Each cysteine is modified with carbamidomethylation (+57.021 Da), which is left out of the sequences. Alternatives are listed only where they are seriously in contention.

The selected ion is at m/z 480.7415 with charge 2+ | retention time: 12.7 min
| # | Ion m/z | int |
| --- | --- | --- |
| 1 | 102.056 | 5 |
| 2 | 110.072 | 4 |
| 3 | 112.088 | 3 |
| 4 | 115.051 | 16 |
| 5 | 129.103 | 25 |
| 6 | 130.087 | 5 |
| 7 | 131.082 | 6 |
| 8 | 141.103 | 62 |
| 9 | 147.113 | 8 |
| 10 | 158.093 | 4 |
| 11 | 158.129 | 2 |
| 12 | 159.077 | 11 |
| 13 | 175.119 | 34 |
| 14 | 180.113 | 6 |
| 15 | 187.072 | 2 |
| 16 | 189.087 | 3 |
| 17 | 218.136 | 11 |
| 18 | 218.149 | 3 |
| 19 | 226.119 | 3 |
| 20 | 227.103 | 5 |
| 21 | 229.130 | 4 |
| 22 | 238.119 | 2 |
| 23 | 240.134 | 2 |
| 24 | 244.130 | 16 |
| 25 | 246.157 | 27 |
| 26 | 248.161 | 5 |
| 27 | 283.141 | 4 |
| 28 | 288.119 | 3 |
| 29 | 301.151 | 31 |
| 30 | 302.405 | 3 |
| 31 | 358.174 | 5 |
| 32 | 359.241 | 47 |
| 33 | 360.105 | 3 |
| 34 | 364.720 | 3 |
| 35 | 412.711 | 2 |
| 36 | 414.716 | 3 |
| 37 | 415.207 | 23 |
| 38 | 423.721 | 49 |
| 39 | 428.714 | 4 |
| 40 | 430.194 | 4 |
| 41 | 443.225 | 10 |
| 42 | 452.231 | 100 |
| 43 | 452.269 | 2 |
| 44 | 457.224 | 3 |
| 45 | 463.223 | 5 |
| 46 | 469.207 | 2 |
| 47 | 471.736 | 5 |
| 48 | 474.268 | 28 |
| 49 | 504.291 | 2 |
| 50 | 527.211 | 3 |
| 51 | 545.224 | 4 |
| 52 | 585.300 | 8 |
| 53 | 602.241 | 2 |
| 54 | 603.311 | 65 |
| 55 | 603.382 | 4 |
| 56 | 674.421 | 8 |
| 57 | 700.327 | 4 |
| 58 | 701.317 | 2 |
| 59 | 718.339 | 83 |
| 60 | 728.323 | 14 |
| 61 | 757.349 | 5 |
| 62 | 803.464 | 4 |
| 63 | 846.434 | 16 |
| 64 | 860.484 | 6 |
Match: K(+114.04)DEDIAR
Confidence in the match: high, 99%
Elemental formula: C38H65N13O16
Theoretical neutral mass: 959.4672 Da
Error: +1.3 ppm
Share of listed intensity explained: 39%
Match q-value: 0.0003
Taxon: Homo sapiens
Neutral mass: 959.468 Da
Identified fragments: y6 at 718.339, y5 at 603.311, y3 at 359.241, y1 at 175.119, y4 at 474.268, y2 at 246.157, y5-H2O at 585.300, immonium E at 102.056, p-H2O++ at 471.736, b2 at 358.174, y2-NH3 at 229.130, y1-NH3 at 158.093, y6-H2O at 700.327, internal DED at 360.105, immonium R-NH3 at 112.088, b3-H2O at 469.207, b4 at 602.241, y6-NH3 at 701.317

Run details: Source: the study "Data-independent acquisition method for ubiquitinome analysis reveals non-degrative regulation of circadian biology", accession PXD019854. Organism: Homo sapiens. Conditions of this sample: strain: U2OS; material: cells; treatment: MG132 (proteasome inhibitor); dose: 10 µM; time: 4 h; medium: DMEM with 10% fetal bovine serum; extract: diGly (K-ε-GG) antibody enrichment; fraction: pool P2. Protease: trypsin. Acquisition: HCD on Q Exactive.